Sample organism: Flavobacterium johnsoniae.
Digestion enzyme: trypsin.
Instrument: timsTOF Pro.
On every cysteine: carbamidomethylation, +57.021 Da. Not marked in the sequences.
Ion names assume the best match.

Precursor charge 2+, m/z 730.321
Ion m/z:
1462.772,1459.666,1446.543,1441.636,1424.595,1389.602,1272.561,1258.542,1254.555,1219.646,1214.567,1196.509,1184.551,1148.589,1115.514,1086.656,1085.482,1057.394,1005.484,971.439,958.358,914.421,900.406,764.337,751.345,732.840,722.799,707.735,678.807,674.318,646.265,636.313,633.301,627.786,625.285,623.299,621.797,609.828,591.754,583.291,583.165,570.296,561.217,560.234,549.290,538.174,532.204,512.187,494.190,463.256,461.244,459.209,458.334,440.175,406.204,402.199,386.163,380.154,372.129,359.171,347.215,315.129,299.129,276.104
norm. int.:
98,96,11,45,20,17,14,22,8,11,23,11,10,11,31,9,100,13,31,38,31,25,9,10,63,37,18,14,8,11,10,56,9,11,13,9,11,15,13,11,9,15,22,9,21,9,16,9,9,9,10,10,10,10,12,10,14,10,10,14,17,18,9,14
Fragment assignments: 549.29 is y5, 636.31 is y6, 751.35 is y7, 914.42 is y8, 971.44 is y9, 1085.48 is y10, 1184.55 is y11, 276.10 is b3, 1254.56 is y12-17, 627.79 is y12-17^2
Rank 1: GMSVNGYDSSDVTK
Estimated probability: 99%
Not ruled out: none
Elemental formula: C59H94N16O25S
Calculated monoisotopic mass: 1458.6297 Da
Intensity explained: 27%
Cleavages seen: 7 of 13
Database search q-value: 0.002
Protein: L-arabinose isomerase (araA, A5FKW3)
Position in protein: 203-216
Measured neutral mass: 1458.627 Da
Termini: one end was not made by the enzyme